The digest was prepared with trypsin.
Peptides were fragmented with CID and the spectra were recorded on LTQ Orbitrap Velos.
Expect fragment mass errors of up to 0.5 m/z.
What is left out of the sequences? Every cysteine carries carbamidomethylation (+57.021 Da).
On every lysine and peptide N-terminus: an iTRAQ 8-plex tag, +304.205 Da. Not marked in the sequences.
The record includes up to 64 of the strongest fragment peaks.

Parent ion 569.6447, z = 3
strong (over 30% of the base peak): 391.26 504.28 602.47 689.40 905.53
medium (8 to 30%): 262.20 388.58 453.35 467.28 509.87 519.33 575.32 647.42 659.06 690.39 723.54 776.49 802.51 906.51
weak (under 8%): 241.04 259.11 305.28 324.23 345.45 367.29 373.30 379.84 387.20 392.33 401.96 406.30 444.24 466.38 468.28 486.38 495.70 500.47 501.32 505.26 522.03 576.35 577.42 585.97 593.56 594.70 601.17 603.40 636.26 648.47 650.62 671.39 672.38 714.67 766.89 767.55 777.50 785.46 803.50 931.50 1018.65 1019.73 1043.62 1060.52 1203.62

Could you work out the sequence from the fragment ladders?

The precursor m/z of 569.6447 at charge 3+ translates to a neutral mass of 1705.912 Da.

Beginning at water plus a proton (19.018), read the y ions from the C-terminus:
y2 262.20: +243.18 = a gap that could be D + Q, or E + N, or G + W, or R + S
y3 391.26: +129.06 = E
y4 504.28: +113.02 = L/I
y5 575.32: +71.04 = A
y6 689.40: +114.08 = N
y7 802.51: +113.11 = L/I
y8 931.50: +128.99 = E
y9 1060.52: +129.02 = E
Delta (MH+ - last y): 646.40 = a gap that could be R + W, after taking off the terminal +304.21

Beginning at a proton (1.007), read the b ions from the N-terminus:
b1 406.30: +405.29 = T with the terminal +304.21
b2 519.33: +113.03 = L/I
b3 647.42: +128.09 = Q
b4 776.49: +129.07 = E
b5 905.53: +129.04 = E
b6 1018.65: +113.12 = L/I
b8 1203.62: +184.97 = a gap that could be A + N, or G + Q

So far the sequence reads TLQEELNALE(243.18 Da), with masses in place of the unread parts. L = Leu or Ile.

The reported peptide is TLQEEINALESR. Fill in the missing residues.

243.18: SR, 243.133 by calculation
Its calculated mass is 1705.915 Da, and the precursor gives 1705.912.

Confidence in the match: 0.99
Peak identities: {"y2": 262.20, "y6(2+)": 345.45, "y3-H2O": 373.30, "y3": 391.26, "y3+i": 392.33, "y7(2+)": 401.96, "b1": 406.30, "b5(2+)": 453.35, "y4-H2O": 486.38, "y4": 504.28, "y4+i": 505.26, "b6(2+)": 509.87, "b2": 519.33, "y5": 575.32, "y5+i": 576.35, "b8(2+)": 602.47, "b3": 647.42, "b3+i": 648.47, "b9(2+)": 659.06, "y6-H2O": 671.39, "y6-NH3": 672.38, "y6": 689.40, "y6+i": 690.39, "b10(2+)": 723.54, "b4": 776.49, "b4+i": 777.50, "y7-NH3": 785.46, "y7": 802.51, "y7+i": 803.50, "b5": 905.53, "b5+i": 906.51, "y8": 931.50, "b6": 1018.65, "b6+i": 1019.73, "y9": 1060.52, "b8": 1203.62}